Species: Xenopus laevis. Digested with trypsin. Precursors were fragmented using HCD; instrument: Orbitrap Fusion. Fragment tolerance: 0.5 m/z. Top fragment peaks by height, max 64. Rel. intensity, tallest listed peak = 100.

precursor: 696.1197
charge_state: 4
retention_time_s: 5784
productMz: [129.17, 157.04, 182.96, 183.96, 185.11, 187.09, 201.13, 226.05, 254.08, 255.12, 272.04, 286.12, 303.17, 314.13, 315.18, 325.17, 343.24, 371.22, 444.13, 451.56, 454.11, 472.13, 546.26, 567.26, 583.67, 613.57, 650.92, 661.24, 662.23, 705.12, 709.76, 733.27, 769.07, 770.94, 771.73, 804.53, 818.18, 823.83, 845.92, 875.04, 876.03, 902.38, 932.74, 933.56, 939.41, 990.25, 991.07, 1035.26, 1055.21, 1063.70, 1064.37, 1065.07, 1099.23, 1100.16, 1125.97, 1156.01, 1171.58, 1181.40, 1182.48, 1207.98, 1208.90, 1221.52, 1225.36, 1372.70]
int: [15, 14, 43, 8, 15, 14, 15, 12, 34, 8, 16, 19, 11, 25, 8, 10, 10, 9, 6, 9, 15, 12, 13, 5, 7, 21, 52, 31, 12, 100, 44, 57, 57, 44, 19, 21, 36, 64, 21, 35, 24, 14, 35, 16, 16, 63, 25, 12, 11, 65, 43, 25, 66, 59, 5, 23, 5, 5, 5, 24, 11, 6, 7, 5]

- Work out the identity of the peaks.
  303.17 y2 +RK; 546.26 y4 +QD; 661.24 y5 +D; 902.38 y7 +IK; 1372.70 y11; 875.04 y14^2 +YGR; 583.67 y14^3; 932.74 y15^2 +D; 990.25 y16^2 +D; 1063.70 y17^2 +F; 709.76 y17^3; 1099.23 y18^2 +A; 733.27 y18^3; 1156.01 y19^2 +L; 770.94 y19^3; 804.53 y20^3 +T; 823.83 y21^3 +G; 201.13 b2 +(ac)-SA; 314.13 b3 +L; 371.22 b4 +G; 472.13 b5 +T; 705.12 b13^2; 1182.48 b21^2; 129.17 y1-18; 454.11 b5-18; 567.26 b6-18; 343.24 a4; 444.13 a5; 286.12 a3 or y2-17; 662.23 y5 isotope

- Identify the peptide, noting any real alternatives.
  {"(ac)-SALGTLAFDDYGRPFIIIKDQDRK": "confident, 99%"}

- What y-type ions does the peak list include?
  y2, y4, y5, y7, y11, y14, y15, y16, y17, y18, y19, y20 and y21.

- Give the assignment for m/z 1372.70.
  Peak at m/z 1372.70, assigned y11: the last 11 residues (PFIIIKDQDRK), charge 1+.

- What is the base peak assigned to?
  m/z 705.12 is due to b13^2, that is, the first 13 residues (SALGTLAFDDYGR), charge 2+.

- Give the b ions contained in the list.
  b2, b3, b4, b5, b13 and b21.